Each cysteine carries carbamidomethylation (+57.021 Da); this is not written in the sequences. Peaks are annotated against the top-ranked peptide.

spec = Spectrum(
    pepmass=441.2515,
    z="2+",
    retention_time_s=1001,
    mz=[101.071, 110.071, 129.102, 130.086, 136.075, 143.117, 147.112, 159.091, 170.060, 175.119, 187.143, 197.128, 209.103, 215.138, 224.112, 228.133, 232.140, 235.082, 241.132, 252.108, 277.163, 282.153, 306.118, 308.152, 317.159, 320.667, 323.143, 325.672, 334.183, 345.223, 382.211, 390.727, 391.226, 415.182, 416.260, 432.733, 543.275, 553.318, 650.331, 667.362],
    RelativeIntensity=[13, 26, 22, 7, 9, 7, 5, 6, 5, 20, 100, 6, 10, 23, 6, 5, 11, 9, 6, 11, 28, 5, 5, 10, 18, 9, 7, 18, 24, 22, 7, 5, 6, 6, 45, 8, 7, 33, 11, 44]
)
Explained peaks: {"175.119": "y1", "232.140": "y2", "345.223": "y3", "416.260": "y4", "553.318": "y5", "277.163": "y5 2+", "667.362": "y6", "334.183": "y6 2+", "390.727": "y7 2+", "215.138": "b2", "650.331": "y6-NH3", "325.672": "y6-NH3 2+", "382.211": "y7-NH3 2+", "197.128": "b2-H2O", "187.143": "a2", "432.733": "prec-NH3 2+", "209.103": "HA internal", "224.112": "NH-CO internal", "228.133": "LN internal", "252.108": "NH internal", "323.143": "NHA internal", "110.071": "imm H"}
First choice: TLNHALGR
P(correct): 0.99
Lower-ranked matches: none in contention
PTMs: none
Elemental formula: C37H64N14O11
Bonds covered: 7 of 7
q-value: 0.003
From protein: Gvp36 protein (DASC09_048980, A0AAV5QTW2)
Position in protein: 131-138
Precursor neutral mass: 880.488 Da
Stretches of unproven order: none

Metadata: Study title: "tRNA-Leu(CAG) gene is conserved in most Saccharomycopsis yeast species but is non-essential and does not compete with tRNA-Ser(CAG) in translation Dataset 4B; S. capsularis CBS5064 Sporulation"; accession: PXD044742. Species sampled: Saccharomycopsis capsularis. Protein cleavage by trypsin. The instrument was Q Exactive, and the fragmentation method was HCD.